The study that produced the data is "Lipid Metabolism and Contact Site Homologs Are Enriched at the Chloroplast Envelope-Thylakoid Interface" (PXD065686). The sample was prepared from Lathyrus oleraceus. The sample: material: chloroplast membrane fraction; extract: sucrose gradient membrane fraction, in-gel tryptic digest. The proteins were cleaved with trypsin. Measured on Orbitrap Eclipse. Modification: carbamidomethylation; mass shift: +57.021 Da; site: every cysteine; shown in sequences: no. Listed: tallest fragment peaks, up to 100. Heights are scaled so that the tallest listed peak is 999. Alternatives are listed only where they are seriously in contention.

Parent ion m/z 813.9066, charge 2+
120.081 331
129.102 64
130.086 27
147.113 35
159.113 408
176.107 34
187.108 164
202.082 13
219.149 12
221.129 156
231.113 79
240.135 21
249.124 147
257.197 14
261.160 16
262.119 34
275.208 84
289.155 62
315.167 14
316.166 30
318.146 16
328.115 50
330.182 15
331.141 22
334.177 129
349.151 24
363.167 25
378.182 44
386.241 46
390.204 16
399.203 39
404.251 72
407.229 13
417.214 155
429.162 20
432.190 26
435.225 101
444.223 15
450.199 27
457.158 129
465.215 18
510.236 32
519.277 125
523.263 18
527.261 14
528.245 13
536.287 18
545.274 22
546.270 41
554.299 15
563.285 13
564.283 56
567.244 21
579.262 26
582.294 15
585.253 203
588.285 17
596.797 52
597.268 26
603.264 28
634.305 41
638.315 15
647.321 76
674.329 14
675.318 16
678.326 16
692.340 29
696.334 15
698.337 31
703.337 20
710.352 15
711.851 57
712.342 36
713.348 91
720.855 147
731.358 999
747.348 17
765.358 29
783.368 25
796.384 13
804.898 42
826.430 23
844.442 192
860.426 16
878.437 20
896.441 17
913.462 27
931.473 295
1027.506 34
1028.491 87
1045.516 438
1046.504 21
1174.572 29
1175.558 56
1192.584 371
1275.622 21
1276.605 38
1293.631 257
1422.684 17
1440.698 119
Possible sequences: {"SVFTFNSLPDDEKK": "99%"}
Calculated mass: 1625.7937 Da; Explained intensity: 89%; Backbone bonds with an ion: 12 of 13; Protein's organism: Pisum sativum
Interpreted peaks:
147.11,y1
275.21,y2
404.25,y3
519.28,y4
634.31,y5
731.36,y6
844.44,y7
931.47,y8
1045.52,y9
523.26,y9++
1192.58,y10
596.80,y10++
1293.63,y11
647.32,y11++
1440.70,y12
720.86,y12++
187.11,b2
334.18,b3
435.23,b4
582.29,b5
696.33,b6
783.37,b7
129.10,y1-H2O
130.09,y1-NH3
257.20,y2-H2O
386.24,y3-H2O
713.35,y6-H2O
826.43,y7-H2O
913.46,y8-H2O
1027.51,y9-H2O
1028.49,y9-NH3
1174.57,y10-H2O
1175.56,y10-NH3
588.29,y10-NH3++
1275.62,y11-H2O
1276.61,y11-NH3
638.32,y11-H2O++
1422.68,y12-H2O
711.85,y12-H2O++
712.34,y12-NH3++
316.17,b3-H2O
417.21,b4-H2O
564.28,b5-H2O
678.33,b6-H2O
765.36,b7-H2O
878.44,b8-H2O
159.11,a2
407.23,a4
554.30,a5
804.90,precursor-H2O++
202.08,internal NS
221.13,internal FT-CO
231.11,internal FT-H2O
249.12,internal FT
262.12,internal FN
315.17,internal NSL
328.12,internal PDD
331.14,internal FNS-H2O
349.15,internal FNS
363.17,internal TFN
450.20,internal TFNS
457.16,internal PDDE
510.24,internal FTFN
585.25,internal PDDEK
120.08,imm. F